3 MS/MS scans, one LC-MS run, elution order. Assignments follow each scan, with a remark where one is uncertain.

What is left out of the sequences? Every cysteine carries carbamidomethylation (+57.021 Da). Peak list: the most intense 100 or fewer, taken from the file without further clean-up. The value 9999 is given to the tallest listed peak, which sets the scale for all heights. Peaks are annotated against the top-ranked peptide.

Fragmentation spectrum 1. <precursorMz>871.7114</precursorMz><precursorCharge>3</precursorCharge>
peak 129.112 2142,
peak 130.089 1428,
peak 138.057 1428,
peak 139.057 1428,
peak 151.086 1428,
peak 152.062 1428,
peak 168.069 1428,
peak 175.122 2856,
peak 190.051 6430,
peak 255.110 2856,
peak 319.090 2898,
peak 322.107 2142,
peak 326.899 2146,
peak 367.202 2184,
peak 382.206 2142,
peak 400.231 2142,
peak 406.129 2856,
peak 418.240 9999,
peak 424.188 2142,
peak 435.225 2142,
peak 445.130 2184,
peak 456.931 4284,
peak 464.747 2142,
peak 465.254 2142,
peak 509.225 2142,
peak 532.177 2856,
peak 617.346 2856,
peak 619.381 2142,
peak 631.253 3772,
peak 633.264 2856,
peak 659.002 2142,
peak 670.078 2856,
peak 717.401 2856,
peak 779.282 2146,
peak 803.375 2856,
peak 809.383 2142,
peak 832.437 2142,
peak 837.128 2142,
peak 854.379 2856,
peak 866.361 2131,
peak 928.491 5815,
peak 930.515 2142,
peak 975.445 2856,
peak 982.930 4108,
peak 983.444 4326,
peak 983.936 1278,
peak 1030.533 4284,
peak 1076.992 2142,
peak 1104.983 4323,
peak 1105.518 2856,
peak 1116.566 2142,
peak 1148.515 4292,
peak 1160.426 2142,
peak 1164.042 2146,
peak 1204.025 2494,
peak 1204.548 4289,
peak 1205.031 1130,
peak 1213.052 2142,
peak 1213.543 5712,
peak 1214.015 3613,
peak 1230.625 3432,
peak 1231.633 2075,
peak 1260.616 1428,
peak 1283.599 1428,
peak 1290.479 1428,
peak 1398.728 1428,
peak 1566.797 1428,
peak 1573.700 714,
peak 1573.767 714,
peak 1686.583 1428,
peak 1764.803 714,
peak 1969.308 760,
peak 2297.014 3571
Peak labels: 367.202 [y3+ +YGK], 617.346 [y5+ +HL], 928.491 [y8+ +PDV], 464.747 [y8++], 1116.566 [y10+ +ST], 1230.625 [y11+ +N], 982.930 [y18++], 190.051 [b1+ +[Acetyl]-M[Oxidation]], 319.090 [b2+ +E], 406.129 [b3+ +S], 1566.797 [y15-H3PO4+], 1204.025 [y23-NH3++], 532.177 [b5-H2O+], 382.206 [int. GPLN], 1231.633 [y11+ M+1]
First choice: [Acetyl]-M[Oxidation]ESGSVANDS[Phospho]GPLNSTPDVHLYGK
P(correct): 65%
Close rivals: [Acetyl]-M[Oxidation]ESGS[Phospho]VANDSGPLNSTPDVHLYGK (confidence 20%)
The peaks do not settle the modification site.
Observed mass: 2612.112 Da

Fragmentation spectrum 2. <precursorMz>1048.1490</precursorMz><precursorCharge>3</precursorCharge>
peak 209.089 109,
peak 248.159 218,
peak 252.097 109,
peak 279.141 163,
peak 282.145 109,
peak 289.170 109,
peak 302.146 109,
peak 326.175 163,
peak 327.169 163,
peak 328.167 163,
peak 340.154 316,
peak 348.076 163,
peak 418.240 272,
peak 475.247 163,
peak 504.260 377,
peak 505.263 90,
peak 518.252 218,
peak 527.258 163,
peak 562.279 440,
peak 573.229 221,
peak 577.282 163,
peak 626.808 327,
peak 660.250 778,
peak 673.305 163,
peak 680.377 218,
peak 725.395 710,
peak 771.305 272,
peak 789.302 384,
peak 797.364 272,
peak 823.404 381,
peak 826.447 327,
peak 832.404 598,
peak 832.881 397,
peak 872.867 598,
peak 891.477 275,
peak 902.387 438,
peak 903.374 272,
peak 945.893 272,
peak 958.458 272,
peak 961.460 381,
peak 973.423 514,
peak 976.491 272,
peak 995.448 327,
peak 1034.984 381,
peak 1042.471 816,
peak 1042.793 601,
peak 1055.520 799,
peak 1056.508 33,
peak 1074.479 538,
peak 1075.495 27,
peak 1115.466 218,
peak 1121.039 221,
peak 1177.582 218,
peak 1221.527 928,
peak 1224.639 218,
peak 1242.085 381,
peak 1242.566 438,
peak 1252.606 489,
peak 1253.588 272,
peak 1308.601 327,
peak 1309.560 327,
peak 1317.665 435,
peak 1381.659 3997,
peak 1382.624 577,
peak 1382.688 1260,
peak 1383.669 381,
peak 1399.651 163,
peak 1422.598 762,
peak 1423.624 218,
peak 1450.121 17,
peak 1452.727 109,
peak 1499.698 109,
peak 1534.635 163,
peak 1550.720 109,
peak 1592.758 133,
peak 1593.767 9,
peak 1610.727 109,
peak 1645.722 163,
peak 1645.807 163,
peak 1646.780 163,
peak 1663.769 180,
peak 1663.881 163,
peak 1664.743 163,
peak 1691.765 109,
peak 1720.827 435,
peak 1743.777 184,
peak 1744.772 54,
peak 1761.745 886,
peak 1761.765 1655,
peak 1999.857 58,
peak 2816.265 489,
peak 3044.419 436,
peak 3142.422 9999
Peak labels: 248.159 [y2+ +TK], 573.229 [y5+ +GTS[Phospho]], 660.250 [y6+ +S], 789.302 [y7+ +E], 902.387 [y8+ +L], 973.423 [y9+ +A], 1074.479 [y10+ +T], 1221.527 [y11+ +F], 1422.598 [y13+ +NS], 1664.743 [y15+ +NQ], 1761.765 [y16+ +P], 945.893 [y17++ +E], 995.448 [y18++ +V], 2816.265 [y25+], 327.169 [b3+ +TPQ], 891.477 [b8+], 577.282 [b10++ +DM[Oxidation]], 1252.606 [b11+ +V], 626.808 [b11++], 1381.659 [b12+ +E], 1592.758 [b14+ +PN], 1720.827 [b15+ +Q], 961.460 [b17++ +NS], 1034.984 [b18++ +F], 1121.039 [b20++ +TA], 1177.582 [b21++ +L], 1242.085 [b22++ +E], 475.247 [y5-H3PO4+], 562.279 [y6-H3PO4+], 771.305 [y7-H2O+], 976.491 [y10-H3PO4+], 1663.769 [y16-H3PO4+], 1743.777 [y16-H2O+], 832.404 [y16-H3PO4++], 872.867 [y16-NH3++], 1399.651 [y25-H2O++], 1317.665 [b12-CH4SO+], 1042.471 [p-NH3+++], 3142.422 [p+], 1593.767 [b14+ M+1], 1744.772 [y16-H2O+ M+1]
First choice: TPQPPKLEDM[Oxidation]VEPNQNSFTALESGTS[Phospho]TK
P(correct): 65%
Close rivals: TPQPPKLEDM[Oxidation]VEPNQNSFTALESGT[Phospho]STK (confidence 30%)
The peaks do not settle the modification site.
Observed mass: 3141.425 Da

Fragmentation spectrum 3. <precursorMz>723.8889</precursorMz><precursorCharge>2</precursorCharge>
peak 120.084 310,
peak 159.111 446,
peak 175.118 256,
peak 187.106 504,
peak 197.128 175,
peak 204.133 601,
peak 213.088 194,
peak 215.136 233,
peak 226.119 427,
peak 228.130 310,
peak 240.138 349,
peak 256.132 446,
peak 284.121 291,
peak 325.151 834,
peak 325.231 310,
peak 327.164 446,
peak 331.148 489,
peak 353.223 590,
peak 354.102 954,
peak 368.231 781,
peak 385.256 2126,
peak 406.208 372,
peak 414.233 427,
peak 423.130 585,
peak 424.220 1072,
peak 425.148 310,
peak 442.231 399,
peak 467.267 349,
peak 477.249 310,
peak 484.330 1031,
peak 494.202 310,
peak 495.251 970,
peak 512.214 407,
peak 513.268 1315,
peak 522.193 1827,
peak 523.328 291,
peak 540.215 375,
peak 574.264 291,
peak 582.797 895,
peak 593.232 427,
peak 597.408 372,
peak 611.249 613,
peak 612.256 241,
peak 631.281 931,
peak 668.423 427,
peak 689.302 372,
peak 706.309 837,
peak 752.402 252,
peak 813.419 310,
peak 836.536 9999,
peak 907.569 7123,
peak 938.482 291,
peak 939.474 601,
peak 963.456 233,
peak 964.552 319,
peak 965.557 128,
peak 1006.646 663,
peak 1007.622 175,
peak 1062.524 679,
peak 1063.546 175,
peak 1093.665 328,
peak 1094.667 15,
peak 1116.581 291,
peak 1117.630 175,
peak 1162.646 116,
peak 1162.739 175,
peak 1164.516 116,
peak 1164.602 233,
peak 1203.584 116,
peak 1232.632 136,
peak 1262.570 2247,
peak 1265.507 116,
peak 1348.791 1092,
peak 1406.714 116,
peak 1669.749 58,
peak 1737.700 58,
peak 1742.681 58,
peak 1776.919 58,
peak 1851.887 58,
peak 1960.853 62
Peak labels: 175.118 [y1+ +R], 385.256 [y3+ +PI], 484.330 [y4+ +V], 597.408 [y5+ +L], 836.536 [y8+ +PAA], 907.569 [y9+ +A], 1006.646 [y10+ +V], 1093.665 [y11+ +S], 187.106 [b2+ +SV], 354.102 [b3+ +S[Phospho]], 540.215 [b5+ +SV], 611.249 [b6+ +A], 963.456 [b10+], 1062.524 [b11+ +V], 368.231 [y3-NH3+], 256.132 [b3-H3PO4+], 423.130 [b4-H2O+], 442.231 [b5-H3PO4+], 522.193 [b5-H2O+], 513.268 [b6-H3PO4+], 593.232 [b6-H2O+], 752.402 [b9-H3PO4+], 964.552 [b11-H3PO4+], 159.111 [a2+], 512.214 [a5+], 197.128 [int. VP], 612.256 [b6+ M+1], 965.557 [b11-H3PO4+ M+1], 1094.667 [y11+ M+1]
First choice: SVS[Phospho]SVAPAALVPIR
P(correct): 80%
Close rivals: S[Phospho]VSSVAPAALVPIR (confidence 15%)
The peaks do not settle the modification site.
Observed mass: 1445.763 Da

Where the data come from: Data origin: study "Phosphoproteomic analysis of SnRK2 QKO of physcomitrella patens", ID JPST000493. The sample: organism: Physcomitrella patens. Digestion protease: trypsin. MS/MS acquired on TripleTOF 5600.